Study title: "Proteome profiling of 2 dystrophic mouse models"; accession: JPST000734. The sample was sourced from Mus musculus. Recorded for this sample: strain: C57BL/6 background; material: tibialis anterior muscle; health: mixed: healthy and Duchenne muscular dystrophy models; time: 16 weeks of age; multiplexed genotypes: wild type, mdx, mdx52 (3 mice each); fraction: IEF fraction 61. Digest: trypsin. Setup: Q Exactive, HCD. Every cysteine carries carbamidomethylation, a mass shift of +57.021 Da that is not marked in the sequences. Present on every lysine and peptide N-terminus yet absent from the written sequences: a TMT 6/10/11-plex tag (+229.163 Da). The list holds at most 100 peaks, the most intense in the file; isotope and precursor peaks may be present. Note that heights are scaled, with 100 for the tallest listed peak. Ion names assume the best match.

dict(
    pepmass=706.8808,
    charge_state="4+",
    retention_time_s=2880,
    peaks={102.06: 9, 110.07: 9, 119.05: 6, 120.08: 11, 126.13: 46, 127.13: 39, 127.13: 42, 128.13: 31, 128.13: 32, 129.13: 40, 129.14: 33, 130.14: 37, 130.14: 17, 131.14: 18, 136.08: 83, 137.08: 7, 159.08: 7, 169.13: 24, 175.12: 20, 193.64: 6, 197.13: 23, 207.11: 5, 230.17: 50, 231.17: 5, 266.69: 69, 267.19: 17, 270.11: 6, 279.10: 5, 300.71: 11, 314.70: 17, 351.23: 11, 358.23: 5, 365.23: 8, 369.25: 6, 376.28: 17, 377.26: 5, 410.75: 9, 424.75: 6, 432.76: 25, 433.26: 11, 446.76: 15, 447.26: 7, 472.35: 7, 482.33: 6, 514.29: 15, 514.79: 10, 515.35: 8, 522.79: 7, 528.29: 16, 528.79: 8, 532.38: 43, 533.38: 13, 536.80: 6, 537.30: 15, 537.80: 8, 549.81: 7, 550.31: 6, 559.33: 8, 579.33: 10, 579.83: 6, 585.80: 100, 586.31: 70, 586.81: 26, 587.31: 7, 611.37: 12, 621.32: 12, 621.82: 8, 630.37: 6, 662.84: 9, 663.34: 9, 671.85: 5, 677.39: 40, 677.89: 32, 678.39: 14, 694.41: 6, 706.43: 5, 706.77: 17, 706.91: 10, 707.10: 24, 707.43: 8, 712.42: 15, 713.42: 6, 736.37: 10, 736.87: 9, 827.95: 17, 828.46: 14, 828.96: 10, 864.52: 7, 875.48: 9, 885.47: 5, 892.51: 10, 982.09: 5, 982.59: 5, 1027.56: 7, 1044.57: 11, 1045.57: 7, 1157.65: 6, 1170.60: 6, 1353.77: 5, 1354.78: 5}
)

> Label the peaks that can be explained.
{"175.12": "y1", "532.38": "y2", "266.69": "y2²⁺", "1044.57": "y6", "522.79": "y6²⁺", "1157.65": "y7", "579.33": "y7²⁺", "1353.77": "y9", "677.39": "y9²⁺", "827.95": "y12²⁺", "885.47": "y13²⁺", "193.64": "b1²⁺", "314.70": "b3²⁺", "365.23": "b4²⁺", "892.51": "b5", "446.76": "b5²⁺", "528.29": "b6²⁺", "1170.60": "b7", "585.80": "b7²⁺", "621.32": "b8²⁺", "671.85": "b9²⁺", "736.37": "b10²⁺", "515.35": "y2-NH3", "630.37": "y3-NH3", "482.33": "b2-NH3", "611.37": "b3-NH3", "712.42": "b4-NH3", "875.48": "b5-NH3", "662.84": "b9-H2O²⁺", "864.52": "a5", "169.13": "int PV-CO", "197.13": "int PV", "279.10": "int YN(deam)", "447.26": "int VISF", "102.06": "imm E", "120.08": "imm F", "136.08": "imm Y", "230.17": "tag ion", "126.13": "tag reporter", "127.13": "tag reporter", "127.13": "tag reporter", "128.13": "tag reporter", "128.13": "tag reporter", "129.13": "tag reporter", "129.14": "tag reporter", "130.14": "tag reporter", "130.14": "tag reporter", "131.14": "tag reporter", "137.08": "imm Y M+1", "231.17": "tag ion M+1", "267.19": "y2²⁺ M+1", "528.79": "b6²⁺ M+1", "533.38": "y2 M+1", "579.83": "y7²⁺ M+1", "586.31": "b7²⁺ M+1", "586.81": "b7²⁺ M+2", "587.31": "b7²⁺ M+3", "621.82": "b8²⁺ M+1", "663.34": "b9-H2O²⁺ M+1", "677.89": "y9²⁺ M+1", "678.39": "y9²⁺ M+2", "713.42": "b4-NH3 M+1", "736.87": "b10²⁺ M+1", "828.46": "y12²⁺ M+1", "828.96": "y12²⁺ M+2", "1045.57": "y6 M+1", "1354.78": "y9 M+1"}

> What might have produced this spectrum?
RLETYYN(deam)ATEPVISFYDKR, probability 99%

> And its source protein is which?
Adenylate kinase isoenzyme 1 (Ak1, Q9R0Y5), residues 149 to 167.

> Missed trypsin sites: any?
Count: 2. Location: after R1 and K18.